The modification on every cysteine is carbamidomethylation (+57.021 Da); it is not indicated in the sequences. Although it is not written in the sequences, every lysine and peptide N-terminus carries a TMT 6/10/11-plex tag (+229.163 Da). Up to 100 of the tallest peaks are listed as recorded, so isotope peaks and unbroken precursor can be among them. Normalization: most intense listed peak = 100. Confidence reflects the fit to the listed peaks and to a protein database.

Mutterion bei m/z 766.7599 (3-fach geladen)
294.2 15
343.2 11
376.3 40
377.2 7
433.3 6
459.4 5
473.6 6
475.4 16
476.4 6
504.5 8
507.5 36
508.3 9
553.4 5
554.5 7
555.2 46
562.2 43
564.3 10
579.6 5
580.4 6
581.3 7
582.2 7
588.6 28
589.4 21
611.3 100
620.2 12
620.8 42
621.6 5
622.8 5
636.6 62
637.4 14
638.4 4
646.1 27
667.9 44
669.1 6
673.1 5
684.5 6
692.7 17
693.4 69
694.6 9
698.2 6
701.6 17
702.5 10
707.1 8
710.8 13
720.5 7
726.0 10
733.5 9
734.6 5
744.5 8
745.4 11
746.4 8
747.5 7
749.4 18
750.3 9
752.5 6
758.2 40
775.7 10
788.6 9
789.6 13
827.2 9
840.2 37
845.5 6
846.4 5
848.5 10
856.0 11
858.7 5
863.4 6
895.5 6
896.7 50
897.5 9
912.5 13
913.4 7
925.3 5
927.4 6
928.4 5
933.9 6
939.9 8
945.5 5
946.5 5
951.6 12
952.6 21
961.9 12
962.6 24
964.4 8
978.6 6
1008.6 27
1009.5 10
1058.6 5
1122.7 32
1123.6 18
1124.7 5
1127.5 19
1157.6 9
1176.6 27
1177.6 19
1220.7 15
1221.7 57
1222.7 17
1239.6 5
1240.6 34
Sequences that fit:
* LPPPVDCPAPLYELMK 0.99
Modified residues: only the fixed ones
Molecular formula: C101[13C]8H174N20[15N]2O27S2
Explained intensity: 30%
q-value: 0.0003
Species: Homo sapiens
Stretches of unproven order: P2-V5, P8-A9, P10-L11
Labelled peaks: 343.2: b1, 376.3: y1, 377.2: y1 M+1, 507.5: y2, 508.3: y2 M+1, 620.2: y3, 646.1: y9^2, 726.0: y10^2, 733.5: b5, 734.6: b5 M+1, 749.4: y4, 750.3: y4 M+1, 775.7: b12^2, 840.2: b13^2, 848.5: b6, 895.5: y5-17, 896.7: b14^2, 912.5: y5, 913.4: y5 M+1, 961.9: b15^2, 978.6: y15^2, 1008.6: b7, 1009.5: b7 M+1, 1122.7: y7, 1123.6: y7 M+1, 1176.6: b9, 1177.6: b9 M+1

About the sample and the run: Source species: Homo sapiens. Experimental condition: fraction: 17. The proteins underwent trypsin digestion. Mass spectrometer Orbitrap Fusion Lumos, fragmentation CID. Fragment tolerance: 0.5 m/z.